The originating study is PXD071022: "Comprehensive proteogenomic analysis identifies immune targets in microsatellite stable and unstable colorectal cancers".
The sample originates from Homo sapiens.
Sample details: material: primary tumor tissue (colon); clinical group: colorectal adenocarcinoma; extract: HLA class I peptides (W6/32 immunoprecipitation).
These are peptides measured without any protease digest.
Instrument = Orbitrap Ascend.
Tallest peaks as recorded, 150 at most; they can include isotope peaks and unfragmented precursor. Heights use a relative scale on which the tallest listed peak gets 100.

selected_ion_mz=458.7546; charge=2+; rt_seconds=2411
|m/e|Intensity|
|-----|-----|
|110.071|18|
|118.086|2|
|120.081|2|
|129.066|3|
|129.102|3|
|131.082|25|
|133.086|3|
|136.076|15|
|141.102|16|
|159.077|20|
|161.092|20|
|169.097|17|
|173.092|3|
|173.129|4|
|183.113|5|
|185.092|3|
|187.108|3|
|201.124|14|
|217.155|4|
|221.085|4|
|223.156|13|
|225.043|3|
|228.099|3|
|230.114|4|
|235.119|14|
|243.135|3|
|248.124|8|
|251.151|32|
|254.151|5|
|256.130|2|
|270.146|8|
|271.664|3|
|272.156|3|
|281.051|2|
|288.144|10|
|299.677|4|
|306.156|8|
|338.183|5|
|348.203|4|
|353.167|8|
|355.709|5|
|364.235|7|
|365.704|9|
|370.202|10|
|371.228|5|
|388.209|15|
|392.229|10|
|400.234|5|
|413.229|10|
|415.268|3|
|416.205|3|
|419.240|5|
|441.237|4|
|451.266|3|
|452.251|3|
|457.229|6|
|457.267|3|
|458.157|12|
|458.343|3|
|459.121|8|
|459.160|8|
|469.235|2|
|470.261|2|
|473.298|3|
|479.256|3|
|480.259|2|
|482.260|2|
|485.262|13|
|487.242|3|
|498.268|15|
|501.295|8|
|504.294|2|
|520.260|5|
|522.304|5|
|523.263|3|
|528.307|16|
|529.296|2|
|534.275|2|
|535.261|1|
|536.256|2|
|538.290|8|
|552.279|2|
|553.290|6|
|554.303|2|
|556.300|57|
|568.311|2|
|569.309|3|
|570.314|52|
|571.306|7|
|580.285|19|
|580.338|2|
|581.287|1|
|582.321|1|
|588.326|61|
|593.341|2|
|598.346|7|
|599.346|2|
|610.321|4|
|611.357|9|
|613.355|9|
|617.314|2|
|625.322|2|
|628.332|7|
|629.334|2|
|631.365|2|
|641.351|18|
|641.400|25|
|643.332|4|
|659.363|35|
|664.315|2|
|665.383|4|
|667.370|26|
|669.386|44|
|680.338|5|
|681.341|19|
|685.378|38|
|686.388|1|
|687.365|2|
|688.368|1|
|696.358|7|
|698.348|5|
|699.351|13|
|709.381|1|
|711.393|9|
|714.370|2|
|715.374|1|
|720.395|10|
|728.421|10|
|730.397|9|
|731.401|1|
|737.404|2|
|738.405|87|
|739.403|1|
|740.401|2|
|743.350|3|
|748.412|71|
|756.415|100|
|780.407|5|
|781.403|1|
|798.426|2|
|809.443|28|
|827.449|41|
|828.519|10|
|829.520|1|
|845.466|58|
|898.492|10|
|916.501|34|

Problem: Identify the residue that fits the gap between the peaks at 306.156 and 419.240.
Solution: The spacing of 113.084 matches leucine or isoleucine (L/I), whose residue mass is 113.084.

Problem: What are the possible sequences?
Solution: APHLHLSAA (99%)

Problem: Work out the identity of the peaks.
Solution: 756.415 = b7, 738.405 = b7-H2O, 748.412 = y7, 845.466 = y8, 556.300 = b5, 669.386 = b6, 827.449 = b8, 685.378 = PHLHLS internal, 916.501 = parent, 251.151 = HL internal, 809.443 = b8-H2O, 131.082 = SA-CO internal, 161.092 = y2, 159.077 = SA internal, 110.071 = imm. H, 169.097 = b2, 141.102 = a2, 528.307 = a5, 388.209 = HLH internal, 498.268 = y5, 201.124 = LS internal, 235.119 = PH internal, 223.156 = HL-CO internal, 485.262 = PHLH internal, 288.144 = b3-H2O, 728.421 = a7, 611.357 = y6, 365.704 = y7-H2O(2+), 730.397 = y7-H2O, 538.290 = b5-H2O, 306.156 = b3, 501.295 = HLHL internal, 248.124 = y3, 598.346 = PHLHL internal, 364.235 = LHL internal, 338.183 = HLS internal, 183.113 = LS-H2O internal, 419.240 = b4, 173.129 = LS-CO internal, 230.114 = y3-H2O, 348.203 = PHL internal, 451.266 = LHLS internal, 593.341 = y6-H2O, 599.346 = PHLHL internal iso1, 739.403 = b7-H2O iso1, 686.388 = PHLHLS internal iso1, 731.401 = y7-H2O iso1

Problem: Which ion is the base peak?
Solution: m/z 756.415 is b7: the first 7 residues (APHLHLS), charge 1+.

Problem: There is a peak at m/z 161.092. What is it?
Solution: That peak, m/z 161.092, is y2: the last 2 residues (AA), charge 1+.

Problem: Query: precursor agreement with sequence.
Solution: Since the calculated m/z is 458.7536, the error works out to +2.2 ppm.

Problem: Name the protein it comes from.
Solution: Kallikrein-10 (KLK10, O43240), residues 3 to 11.